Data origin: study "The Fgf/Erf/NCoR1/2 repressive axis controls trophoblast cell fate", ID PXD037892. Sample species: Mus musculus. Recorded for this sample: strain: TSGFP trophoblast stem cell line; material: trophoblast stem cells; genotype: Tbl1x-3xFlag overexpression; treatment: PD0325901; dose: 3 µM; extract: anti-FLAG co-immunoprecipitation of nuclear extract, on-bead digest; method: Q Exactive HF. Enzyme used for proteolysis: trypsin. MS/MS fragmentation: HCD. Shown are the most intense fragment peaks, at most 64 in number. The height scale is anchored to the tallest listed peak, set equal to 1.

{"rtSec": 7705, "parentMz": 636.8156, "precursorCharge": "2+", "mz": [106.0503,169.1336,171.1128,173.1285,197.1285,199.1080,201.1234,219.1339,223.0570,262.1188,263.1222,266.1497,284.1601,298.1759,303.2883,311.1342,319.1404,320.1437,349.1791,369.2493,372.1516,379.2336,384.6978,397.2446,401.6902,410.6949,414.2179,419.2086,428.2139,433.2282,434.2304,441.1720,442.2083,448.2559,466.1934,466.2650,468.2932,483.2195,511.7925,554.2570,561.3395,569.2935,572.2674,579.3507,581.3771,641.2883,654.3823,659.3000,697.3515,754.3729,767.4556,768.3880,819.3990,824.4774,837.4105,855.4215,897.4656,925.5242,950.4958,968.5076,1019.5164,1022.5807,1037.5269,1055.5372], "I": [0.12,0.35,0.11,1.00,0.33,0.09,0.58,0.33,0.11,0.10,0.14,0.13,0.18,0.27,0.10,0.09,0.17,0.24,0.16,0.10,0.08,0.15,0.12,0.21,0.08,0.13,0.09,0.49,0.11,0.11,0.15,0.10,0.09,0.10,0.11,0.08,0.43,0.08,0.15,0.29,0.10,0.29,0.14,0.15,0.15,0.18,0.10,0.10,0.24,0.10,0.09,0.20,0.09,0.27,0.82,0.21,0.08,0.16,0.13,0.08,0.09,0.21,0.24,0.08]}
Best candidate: C[Methylthio]TPTGWIPVPR, 0.90
Modified residues: methylthio (MMTS) blocking on C1
Molecular formula: C57H89N15O14S2
Calculated monoisotopic mass: 1271.6155 Da
Precursor error: +0.9 ppm
Intensity explained: 13%
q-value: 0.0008
Residues the ladder does not order: C1-T2, P8-R11
Assigned peaks:
223.0570 → a(2)
468.2932 → y(4)
511.7925 → y(9)(2+)
581.3771 → y(5)
767.4556 → y(6)
824.4774 → y(7)
925.5242 → y(8)
1022.5807 → y(9)